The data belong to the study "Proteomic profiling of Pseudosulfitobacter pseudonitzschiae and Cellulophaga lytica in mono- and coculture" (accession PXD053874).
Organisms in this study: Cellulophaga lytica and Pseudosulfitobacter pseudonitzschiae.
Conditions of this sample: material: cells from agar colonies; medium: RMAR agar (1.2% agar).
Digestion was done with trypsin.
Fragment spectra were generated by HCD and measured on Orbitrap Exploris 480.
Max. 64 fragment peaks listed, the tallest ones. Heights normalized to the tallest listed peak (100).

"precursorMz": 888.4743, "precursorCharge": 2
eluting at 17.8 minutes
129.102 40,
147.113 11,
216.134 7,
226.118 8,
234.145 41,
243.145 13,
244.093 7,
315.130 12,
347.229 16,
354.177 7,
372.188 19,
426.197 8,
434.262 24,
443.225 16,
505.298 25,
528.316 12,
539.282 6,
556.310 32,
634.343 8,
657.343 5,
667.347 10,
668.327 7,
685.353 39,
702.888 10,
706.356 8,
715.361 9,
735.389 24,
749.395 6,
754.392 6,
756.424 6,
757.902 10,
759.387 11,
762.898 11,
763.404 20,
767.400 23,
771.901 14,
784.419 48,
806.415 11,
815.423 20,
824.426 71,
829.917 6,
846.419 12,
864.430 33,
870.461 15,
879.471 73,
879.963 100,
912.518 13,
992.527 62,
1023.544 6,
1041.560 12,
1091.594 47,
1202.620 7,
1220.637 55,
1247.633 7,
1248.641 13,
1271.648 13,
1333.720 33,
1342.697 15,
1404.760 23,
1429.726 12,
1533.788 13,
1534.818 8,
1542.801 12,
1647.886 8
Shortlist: {"KNEALEVKETEASLSK": "99%"}
PTMs: none; Elemental formula: C75H130N20O29; Calculated mass: 1774.9313 Da; Precursor mass error: +1.6 ppm; Matched intensity: 93%; Bond coverage: 15 of 15; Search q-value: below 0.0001; Protein: Gliding motility-associated protein GldL (Celly_0758, F0RCB3); Protein's organism: Cellulophaga lytica; Order taken from the database: none
Ions assigned: 129.102 is y1-H2O+, 147.113 is y1+, 216.134 is y2-H2O+, 226.118 is b2-NH3+, 234.145 is y2+, 243.145 is b2+, 244.093 is internal NE, 315.130 is internal NEA, 347.229 is y3+, 354.177 is b3-H2O+, 372.188 is b3+, 426.197 is b4-NH3+, 434.262 is y4+, 443.225 is b4+, 505.298 is y5+, 528.316 is a5+, 539.282 is b5-NH3+, 556.310 is b5+, 634.343 is y6+, 667.347 is b6-H2O+, 668.327 is b6-NH3+, 685.353 is b6+, 702.888 is y13++, 706.356 is b13-H2O++, 715.361 is b13++, 735.389 is y7+, 756.424 is a7+, 762.898 is b14-H2O++, 763.404 is b14-H2O++ isotope, 767.400 is y14++, 771.901 is b14++, 784.419 is b7+, 806.415 is b15-H2O++, 815.423 is b15++, 824.426 is y15++, 846.419 is y8-H2O+, 864.430 is y8+, 879.471 is precursor-H2O++, 879.963 is precursor-NH3++, 912.518 is b8+, 992.527 is y9+, 1023.544 is b9-H2O+, 1041.560 is b9+, 1091.594 is y10+, 1202.620 is y11-H2O+, 1220.637 is y11+, 1271.648 is b11+, 1333.720 is y12+, 1342.697 is b12+, 1404.760 is y13+, 1429.726 is b13+, 1533.788 is y14+, 1542.801 is b14+